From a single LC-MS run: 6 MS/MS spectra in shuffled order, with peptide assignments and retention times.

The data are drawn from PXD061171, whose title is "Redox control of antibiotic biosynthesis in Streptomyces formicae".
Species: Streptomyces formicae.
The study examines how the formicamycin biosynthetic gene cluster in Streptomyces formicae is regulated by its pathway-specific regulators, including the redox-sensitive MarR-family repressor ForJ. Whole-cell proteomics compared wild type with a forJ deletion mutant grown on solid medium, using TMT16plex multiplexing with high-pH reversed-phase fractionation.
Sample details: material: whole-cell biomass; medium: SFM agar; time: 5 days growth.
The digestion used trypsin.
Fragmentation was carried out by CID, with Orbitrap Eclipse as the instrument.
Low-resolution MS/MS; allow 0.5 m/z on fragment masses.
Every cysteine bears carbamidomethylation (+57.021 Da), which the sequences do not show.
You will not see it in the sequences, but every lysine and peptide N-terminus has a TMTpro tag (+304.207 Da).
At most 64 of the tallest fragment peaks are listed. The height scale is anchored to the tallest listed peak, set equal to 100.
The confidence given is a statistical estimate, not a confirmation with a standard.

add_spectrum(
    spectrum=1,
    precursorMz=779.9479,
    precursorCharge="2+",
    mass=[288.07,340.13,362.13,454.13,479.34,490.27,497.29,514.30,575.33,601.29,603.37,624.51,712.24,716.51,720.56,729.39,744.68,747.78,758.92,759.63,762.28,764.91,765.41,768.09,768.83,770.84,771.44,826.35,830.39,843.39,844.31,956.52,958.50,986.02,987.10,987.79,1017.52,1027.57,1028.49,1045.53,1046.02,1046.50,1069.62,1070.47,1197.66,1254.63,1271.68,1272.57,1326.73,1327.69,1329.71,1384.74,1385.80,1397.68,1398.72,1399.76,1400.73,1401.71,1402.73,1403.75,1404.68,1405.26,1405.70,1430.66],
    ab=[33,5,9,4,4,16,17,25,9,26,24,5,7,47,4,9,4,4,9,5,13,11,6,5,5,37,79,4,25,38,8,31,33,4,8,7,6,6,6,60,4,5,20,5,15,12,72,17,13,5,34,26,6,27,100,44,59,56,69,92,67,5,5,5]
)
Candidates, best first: {"GQLLNQSPELR": "99%"}
Marked peaks: 288.07 = y2 | 514.30 = y4 | 601.29 = y5 | 729.39 = y6 | 843.39 = y7 | 956.52 = y8 | 1069.62 = y9 | 1197.66 = y10 | 362.13 = b1 | 490.27 = b2 | 603.37 = b3 | 716.51 = b4 | 830.39 = b5 | 958.50 = b6 | 1045.53 = b7 | 1271.68 = b9 | 1384.74 = b10 | 497.29 = y4-17 | 712.24 = y6-17 | 826.35 = y7-17 | 1027.57 = b7-18 | 1254.63 = b9-17 | 575.33 = a3 | 1017.52 = a7 | 770.84 = precursor-18^2+ | 844.31 = y7 iso1 | 1070.47 = y9 iso1 | 1272.57 = b9 iso1 | 1385.80 = b10 iso1
RT (min): 60.4

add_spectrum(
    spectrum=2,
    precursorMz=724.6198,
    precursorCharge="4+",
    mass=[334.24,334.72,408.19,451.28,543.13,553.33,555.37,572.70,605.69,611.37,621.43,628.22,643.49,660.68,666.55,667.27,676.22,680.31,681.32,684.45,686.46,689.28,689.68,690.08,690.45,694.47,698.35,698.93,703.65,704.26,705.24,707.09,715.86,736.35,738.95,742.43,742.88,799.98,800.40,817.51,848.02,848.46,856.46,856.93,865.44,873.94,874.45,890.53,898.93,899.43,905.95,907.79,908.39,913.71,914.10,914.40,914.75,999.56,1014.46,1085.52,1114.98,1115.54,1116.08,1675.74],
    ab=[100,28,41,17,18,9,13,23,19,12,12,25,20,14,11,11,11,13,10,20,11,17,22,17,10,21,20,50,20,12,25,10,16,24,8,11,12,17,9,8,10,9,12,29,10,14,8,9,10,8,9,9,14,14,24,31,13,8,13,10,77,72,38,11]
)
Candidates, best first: {"DNSDYDAVLDFDAVLRDPARPAR": "99%"}
Marked peaks: 667.27 = y6 | 334.24 = y6^2+ | 611.37 = y11^2+ | 408.19 = y11^3+ | 742.88 = y13^2+ | 799.98 = y14^2+ | 856.93 = y15^2+ | 905.95 = y16^2+ | 628.22 = y17^3+ | 666.55 = y18^3+ | 621.43 = b3 | 736.35 = b4 | 899.43 = b5 | 1014.46 = b6 | 1085.52 = b7 | 1114.98 = b17^2+ | 553.33 = y5-17 | 914.40 = b14-18^2+
RT (min): 86.3

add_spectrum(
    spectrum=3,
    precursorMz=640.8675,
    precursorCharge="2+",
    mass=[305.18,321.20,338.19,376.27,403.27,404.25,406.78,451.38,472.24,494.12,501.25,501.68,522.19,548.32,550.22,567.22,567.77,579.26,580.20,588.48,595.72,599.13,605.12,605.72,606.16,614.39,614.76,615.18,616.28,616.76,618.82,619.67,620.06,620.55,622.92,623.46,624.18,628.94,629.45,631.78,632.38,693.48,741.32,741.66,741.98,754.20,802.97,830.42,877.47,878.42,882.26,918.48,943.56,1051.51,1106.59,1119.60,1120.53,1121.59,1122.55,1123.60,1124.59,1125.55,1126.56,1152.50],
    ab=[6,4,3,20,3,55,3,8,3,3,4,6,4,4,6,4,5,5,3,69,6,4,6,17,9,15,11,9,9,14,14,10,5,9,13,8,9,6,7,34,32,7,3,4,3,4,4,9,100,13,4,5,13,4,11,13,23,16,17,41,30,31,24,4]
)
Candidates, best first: {"VPNTNIYR": "95%"}
Marked peaks: 338.19 = y2 | 451.38 = y3 | 877.47 = y7 | 404.25 = b1 | 501.25 = b2 | 830.42 = b5 | 943.56 = b6 | 1106.59 = b7 | 321.20 = y2-17 | 548.32 = y4-17 | 376.27 = a1 | 631.78 = precursor-18^2+ | 878.42 = y7 iso1
RT (min): 54.8

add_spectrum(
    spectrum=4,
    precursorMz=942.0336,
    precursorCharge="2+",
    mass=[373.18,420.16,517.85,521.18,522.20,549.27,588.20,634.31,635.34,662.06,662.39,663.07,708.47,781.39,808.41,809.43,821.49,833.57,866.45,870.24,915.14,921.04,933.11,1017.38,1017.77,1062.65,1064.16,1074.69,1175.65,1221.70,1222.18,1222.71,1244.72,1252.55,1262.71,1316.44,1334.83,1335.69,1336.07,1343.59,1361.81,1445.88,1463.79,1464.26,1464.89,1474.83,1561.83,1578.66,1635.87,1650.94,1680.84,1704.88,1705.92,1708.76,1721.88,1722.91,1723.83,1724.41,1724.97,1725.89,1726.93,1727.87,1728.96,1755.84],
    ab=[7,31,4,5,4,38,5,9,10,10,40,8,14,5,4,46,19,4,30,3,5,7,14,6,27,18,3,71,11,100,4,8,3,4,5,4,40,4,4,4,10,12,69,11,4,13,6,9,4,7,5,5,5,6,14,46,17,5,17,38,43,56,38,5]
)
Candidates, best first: {"DEIFGPVLSVLSFR": "99%"}
Marked peaks: 708.47 = y6 | 821.49 = y7 | 1017.77 = y9 | 1074.69 = y10 | 1221.70 = y11 | 1334.83 = y12 | 1463.79 = y13 | 420.16 = b1 | 549.27 = b2 | 662.39 = b3 | 809.43 = b4 | 866.45 = b5 | 1062.65 = b7 | 1175.65 = b8 | 1262.71 = b9 | 1361.81 = b10 | 1474.83 = b11 | 1561.83 = b12 | 1445.88 = y13-18 | 1244.72 = b9-18 | 521.18 = a2 | 634.31 = a3 | 781.39 = a4 | 933.11 = precursor-18^2+ | 1335.69 = y12 iso1
RT (min): 110.5

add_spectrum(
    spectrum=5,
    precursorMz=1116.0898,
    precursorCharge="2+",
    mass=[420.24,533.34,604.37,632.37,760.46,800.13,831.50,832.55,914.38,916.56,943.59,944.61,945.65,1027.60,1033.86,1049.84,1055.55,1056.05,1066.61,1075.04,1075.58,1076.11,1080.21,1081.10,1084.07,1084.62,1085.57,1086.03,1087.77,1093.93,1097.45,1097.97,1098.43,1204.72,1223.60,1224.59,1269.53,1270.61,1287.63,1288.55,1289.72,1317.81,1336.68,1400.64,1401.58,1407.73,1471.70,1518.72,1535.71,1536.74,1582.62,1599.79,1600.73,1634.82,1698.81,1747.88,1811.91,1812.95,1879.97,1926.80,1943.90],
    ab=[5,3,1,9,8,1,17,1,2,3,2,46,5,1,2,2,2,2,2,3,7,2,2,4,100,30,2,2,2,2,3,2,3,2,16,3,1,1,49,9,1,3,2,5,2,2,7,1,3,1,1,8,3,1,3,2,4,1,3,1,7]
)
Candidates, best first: {"DLVQAIPYLNSYM[Oxidation]DIR": "99%"}
Marked peaks: 914.38 = y7 | 1287.63 = y10 | 1400.64 = y11 | 1471.70 = y12 | 1599.79 = y13 | 1698.81 = y14 | 420.24 = b1 | 533.34 = b2 | 632.37 = b3 | 760.46 = b4 | 831.50 = b5 | 944.61 = b6 | 1204.72 = b8 | 1317.81 = b9 | 1943.90 = b14 | 604.37 = a3 | 916.56 = a6 | 832.55 = b5 iso1 | 945.65 = b6 iso1 | 1288.55 = y10 iso1 | 1401.58 = y11 iso1 | 1600.73 = y13 iso1
RT (min): 93.6

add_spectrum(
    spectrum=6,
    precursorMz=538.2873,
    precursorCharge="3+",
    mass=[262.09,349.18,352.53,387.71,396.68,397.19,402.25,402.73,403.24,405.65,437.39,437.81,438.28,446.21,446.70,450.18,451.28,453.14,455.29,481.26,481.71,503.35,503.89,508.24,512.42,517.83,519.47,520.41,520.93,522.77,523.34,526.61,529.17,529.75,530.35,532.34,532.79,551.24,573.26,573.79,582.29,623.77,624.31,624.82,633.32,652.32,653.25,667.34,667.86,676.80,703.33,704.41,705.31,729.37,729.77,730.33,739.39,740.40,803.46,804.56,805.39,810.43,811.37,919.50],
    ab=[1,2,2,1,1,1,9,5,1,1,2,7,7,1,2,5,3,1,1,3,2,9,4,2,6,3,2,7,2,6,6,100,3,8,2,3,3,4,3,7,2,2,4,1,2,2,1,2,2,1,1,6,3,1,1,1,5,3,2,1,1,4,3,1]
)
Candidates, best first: {"NGDLVASTTTSSR": "99%"}
Marked peaks: 349.18 = y3 | 450.18 = y4 | 551.24 = y5 | 652.32 = y6 | 739.39 = y7 | 810.43 = y8 | 704.41 = b4 | 402.25 = b5^2+ | 437.81 = b6^2+ | 481.26 = b7^2+ | 653.25 = y6 iso1 | 705.31 = b4 iso1 | 740.40 = y7 iso1
RT (min): 45.7